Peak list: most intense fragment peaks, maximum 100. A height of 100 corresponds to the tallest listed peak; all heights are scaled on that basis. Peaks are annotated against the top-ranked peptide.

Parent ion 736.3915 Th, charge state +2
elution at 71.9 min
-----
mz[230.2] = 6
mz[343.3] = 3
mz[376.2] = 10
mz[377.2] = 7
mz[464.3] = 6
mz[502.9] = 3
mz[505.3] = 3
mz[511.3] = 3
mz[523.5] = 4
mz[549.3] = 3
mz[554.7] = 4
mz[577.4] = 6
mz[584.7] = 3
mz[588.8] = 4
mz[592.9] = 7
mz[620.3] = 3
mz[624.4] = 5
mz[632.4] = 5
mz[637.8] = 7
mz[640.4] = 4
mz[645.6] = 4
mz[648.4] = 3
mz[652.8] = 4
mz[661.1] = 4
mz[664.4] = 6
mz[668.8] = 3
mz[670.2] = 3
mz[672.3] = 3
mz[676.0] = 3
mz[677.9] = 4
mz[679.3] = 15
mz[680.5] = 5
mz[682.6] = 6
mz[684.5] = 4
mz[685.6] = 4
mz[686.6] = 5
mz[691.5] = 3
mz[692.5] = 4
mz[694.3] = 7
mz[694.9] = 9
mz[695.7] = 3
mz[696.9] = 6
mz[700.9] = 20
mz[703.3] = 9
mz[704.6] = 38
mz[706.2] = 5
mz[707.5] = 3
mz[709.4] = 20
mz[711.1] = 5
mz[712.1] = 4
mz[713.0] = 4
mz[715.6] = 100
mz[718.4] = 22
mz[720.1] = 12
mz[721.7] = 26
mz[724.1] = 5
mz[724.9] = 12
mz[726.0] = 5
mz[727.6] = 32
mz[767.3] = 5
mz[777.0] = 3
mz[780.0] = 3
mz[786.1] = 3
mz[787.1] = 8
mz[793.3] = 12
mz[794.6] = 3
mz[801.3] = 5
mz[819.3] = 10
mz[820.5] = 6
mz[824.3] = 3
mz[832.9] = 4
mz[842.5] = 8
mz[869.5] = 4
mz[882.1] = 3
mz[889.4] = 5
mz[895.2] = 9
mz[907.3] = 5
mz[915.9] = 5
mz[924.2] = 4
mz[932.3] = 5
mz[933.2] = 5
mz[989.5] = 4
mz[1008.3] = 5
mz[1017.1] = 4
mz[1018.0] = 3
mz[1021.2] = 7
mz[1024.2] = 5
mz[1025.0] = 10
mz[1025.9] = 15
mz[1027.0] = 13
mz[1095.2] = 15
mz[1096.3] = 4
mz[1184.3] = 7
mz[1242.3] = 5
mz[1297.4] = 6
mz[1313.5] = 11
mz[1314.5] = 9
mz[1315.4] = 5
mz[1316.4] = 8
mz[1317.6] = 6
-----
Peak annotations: 679.3: y5 | 895.2: y7 +SE | 1095.2: y9 +SI | 464.3: b2 +(+229.16)-FS | 664.4: b4 +IS | 793.3: b5 +E | 907.3: b6 +N | 889.4: b6-H2O | 549.3: a3 | 727.6: p-H2O 2+ | 680.5: y5 isotope | 1096.3: y9 isotope
Potential peptides: {"(+229.16)-FSISENNYIR": "good, 90%"}
PTMs: a TMT 6/10/11-plex tag on the N-terminus
Formula: C63[13C]4H103N16[15N]O20
Mass error: +1.0 ppm
Bond coverage: 6 of 9
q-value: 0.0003
Measured neutral mass: 1470.768 Da

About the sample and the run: The sample was taken from Homo sapiens. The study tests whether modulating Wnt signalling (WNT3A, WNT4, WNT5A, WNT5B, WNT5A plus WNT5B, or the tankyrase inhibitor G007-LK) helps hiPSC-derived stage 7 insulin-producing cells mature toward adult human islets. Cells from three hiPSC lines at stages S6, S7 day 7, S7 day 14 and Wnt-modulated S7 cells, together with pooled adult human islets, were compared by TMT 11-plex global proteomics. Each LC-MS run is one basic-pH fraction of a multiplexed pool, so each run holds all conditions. Experimental condition: run type: fraction series; material: hiPSC-derived pancreatic endocrine cells and adult pancreatic islets (mixed in TMT pool); extract: basic pH reversed-phase peptide fraction. Proteolysis: trypsin. Run on Orbitrap Fusion, fragmented with CID. Low-resolution MS/MS; allow 0.5 m/z on fragment masses.